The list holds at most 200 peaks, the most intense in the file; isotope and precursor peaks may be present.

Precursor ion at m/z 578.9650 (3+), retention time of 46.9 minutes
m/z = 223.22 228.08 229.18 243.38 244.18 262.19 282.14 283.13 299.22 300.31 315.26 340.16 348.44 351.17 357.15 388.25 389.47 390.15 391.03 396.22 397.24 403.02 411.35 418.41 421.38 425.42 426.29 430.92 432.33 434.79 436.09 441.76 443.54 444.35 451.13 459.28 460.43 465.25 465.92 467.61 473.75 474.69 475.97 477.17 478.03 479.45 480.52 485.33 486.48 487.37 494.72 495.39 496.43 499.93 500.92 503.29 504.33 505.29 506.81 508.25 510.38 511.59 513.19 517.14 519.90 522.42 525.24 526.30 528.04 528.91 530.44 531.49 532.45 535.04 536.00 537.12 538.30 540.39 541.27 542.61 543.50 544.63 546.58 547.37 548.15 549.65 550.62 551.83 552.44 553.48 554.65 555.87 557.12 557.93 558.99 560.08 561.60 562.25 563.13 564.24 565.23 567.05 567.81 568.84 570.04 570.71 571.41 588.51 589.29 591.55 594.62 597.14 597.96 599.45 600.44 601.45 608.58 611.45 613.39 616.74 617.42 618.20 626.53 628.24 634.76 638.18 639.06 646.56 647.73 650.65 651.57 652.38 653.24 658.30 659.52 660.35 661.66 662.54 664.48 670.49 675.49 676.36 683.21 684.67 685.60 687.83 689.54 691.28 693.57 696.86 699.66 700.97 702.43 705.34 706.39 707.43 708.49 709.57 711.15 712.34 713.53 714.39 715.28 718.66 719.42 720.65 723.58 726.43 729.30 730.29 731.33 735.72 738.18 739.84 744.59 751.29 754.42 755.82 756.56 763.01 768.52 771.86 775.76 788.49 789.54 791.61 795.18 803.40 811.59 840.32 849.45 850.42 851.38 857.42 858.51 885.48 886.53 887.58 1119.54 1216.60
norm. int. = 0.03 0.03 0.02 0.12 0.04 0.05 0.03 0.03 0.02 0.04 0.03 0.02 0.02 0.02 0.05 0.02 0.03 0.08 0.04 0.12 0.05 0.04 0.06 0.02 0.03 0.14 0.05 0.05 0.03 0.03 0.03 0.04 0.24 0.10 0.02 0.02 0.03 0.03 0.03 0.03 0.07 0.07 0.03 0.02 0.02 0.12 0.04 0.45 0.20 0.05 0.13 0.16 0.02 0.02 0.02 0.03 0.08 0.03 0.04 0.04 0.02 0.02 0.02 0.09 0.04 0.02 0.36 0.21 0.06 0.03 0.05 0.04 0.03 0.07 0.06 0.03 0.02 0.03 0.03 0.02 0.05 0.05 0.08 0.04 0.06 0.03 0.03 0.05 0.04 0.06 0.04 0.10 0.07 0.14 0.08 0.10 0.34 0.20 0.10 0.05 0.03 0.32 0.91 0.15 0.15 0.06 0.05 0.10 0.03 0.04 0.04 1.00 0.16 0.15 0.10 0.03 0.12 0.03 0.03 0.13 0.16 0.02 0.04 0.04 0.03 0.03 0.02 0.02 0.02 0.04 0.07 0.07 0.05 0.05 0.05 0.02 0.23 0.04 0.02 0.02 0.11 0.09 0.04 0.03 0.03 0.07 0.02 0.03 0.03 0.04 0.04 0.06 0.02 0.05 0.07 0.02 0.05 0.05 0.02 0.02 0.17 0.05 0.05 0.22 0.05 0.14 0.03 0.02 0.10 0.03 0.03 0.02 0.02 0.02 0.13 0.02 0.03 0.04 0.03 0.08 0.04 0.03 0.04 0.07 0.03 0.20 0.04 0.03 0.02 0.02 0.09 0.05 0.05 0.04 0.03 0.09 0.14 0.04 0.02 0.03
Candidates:
1. EGLNEGFKFNNPNVR (confidence 99%)
Modifications: none; Calculated monoisotopic mass: 1733.8485 Da; Share of listed intensity explained: 31%; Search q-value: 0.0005; Order not shown by the fragments: E1-G2, K8-F9, P12-R15
Peak identities: 597.14 [y10(2+)], 567.81 [y9(2+)], 485.33 [y4], 525.24 [b5-H2O], 661.66 [y11(2+)], 718.66 [y12(2+)], 486.48 [y4 isotope], 713.53 [y6], 599.45 [y5], 494.72 [y8(2+)], 479.45 [y12(3+)], 243.38 [y4(2+)], 396.22 [b4-H2O], 560.08 [b10-H2O(2+) or y9-NH3(2+)], 517.14 [y13(3+)], 714.39 [y6 isotope]

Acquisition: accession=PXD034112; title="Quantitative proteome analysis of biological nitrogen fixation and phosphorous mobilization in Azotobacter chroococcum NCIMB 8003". Conditions of this sample: organism: Azotobacter chroococcum; strain: NCIMB 8003; material: cells. Protease used: trypsin. Data were collected with CID fragmentation on Orbitrap Fusion. Fragment masses are of low resolution, good to about 0.5 m/z.